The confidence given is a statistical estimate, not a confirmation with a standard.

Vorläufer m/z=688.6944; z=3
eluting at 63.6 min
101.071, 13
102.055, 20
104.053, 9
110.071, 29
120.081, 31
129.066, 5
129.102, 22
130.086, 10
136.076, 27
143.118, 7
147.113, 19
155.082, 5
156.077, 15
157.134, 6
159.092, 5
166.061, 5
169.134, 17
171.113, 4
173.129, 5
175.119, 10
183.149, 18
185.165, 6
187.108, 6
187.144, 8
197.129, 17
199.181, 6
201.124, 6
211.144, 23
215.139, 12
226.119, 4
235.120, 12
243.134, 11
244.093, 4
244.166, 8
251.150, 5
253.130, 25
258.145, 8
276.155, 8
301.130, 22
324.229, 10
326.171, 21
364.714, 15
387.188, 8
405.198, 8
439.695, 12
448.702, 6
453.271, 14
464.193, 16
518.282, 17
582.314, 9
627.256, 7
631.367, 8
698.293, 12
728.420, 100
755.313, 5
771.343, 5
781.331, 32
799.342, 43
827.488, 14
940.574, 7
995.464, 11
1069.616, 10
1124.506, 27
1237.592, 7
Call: YHYYATPVELVPLLEEK (confidence 0.99)
Mods: none
Elemental formula: C99H146N20O28
Precursor mass error: -0.1 ppm
Explained intensity: 76%
Bonds covered: 15 of 16
Order not shown by the fragments: Y1-H2
What each peak is:
  102.055 immonium E
  110.071 immonium H
  129.102 y1-H2O
  130.086 y1-NH3
  136.076 immonium Y
  147.113 y1
  169.134 internal PV-CO
  183.149 internal PL-CO
  197.129 internal PV
  211.144 internal PL
  215.139 internal EL-CO
  243.134 internal EL
  258.145 y2-H2O
  276.155 y2
  301.130 b2
  324.229 internal PLL
  326.171 internal PVE
  364.714 y6(2+)
  387.188 y3-H2O
  405.198 y3
  439.695 b7-H2O(2+)
  448.702 b7(2+)
  453.271 internal PLLE
  464.193 b3
  518.282 y4
  582.314 internal PLLEE
  627.256 b4
  631.367 y5
  698.293 b5
  728.420 y6
  771.343 a6
  781.331 b6-H2O
  799.342 b6
  827.488 y7
  940.574 y8
  995.464 b8
  1069.616 y9
  1124.506 b9
  1237.592 b10

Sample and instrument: Protease for the digest: trypsin. The spectra were recorded with HCD fragmentation.